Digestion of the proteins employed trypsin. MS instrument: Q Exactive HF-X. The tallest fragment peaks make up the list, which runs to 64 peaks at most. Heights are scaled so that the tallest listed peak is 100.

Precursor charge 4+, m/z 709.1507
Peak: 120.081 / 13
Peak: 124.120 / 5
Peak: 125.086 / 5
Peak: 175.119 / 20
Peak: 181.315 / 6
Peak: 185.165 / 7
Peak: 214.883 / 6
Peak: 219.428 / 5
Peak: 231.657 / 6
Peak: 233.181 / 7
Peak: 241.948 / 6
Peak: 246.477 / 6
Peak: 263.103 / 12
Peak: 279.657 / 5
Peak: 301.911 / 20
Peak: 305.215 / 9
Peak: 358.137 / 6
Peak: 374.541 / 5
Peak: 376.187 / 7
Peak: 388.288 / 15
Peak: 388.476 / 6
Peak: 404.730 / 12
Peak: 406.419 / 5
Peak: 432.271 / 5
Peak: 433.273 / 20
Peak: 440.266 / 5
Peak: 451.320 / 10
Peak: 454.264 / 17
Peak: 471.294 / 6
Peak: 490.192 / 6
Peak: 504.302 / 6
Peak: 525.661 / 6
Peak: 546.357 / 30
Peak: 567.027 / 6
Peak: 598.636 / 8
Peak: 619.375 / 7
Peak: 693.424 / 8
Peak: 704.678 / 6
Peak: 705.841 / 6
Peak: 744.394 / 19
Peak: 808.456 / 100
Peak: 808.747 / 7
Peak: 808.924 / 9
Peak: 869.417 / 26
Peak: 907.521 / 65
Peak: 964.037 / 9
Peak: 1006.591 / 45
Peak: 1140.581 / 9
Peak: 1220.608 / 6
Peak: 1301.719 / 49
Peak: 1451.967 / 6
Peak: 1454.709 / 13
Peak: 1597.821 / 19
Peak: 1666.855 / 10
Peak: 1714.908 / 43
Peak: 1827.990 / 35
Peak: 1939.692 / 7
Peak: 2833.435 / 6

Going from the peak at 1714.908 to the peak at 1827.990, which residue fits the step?
Gap of 113.082 observed, consistent with residue mass 113.084 for leucine or isoleucine (L/I).

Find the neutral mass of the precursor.
M = (m/z − 1.00728) × 4 = 2832.574 Da.

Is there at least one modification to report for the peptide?
Yep: a TMTpro tag on the N-terminus and a TMTpro tag on K12.

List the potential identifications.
{"(+304.21)-QLFDVVIVQADK(+304.21)PSFFTDR": "near certain"}

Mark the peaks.
120.08 = imm F, 175.12 = y1, 263.10 = internal FD, 305.22 = tag ion, 376.19 = internal LFD, 433.27 = b1, 546.36 = b2, 619.38 = internal ADK(+304.21), 693.42 = b3, 744.39 = y10^2, 808.46 = b4, 869.42 = y7, 907.52 = b5, 964.04 = y14^2, 1006.59 = b6, 1301.72 = y8, 1597.82 = y11-H2O, 1714.91 = y12, 1827.99 = y13

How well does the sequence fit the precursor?
The calculated m/z is 709.1491, so the error is +2.3 ppm.